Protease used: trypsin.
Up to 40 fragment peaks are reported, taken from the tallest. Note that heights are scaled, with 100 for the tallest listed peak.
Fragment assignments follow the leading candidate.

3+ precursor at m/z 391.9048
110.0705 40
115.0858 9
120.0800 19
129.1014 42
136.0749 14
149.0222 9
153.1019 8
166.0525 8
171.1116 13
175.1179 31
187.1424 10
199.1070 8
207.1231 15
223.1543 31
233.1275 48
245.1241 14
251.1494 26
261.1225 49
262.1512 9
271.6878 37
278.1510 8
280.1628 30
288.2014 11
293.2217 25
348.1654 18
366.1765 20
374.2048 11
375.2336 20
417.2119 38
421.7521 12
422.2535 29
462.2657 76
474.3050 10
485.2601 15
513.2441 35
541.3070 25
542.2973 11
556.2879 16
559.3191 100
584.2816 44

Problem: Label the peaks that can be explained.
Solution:
136.0749  immonium Y
175.1179  y1+
245.1241  y2-NH3+
262.1512  y2+
280.1628  y5++
374.2048  internal PYI
375.2336  y3+
462.2657  y4+
541.3070  y5-H2O+
542.2973  y5-NH3+
559.3191  y5+

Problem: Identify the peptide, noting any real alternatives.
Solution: LKPYIPSLSR
Confidence: 99%

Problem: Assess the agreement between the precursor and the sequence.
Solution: The m/z should be 391.9045 in theory, so the error is +0.7 ppm.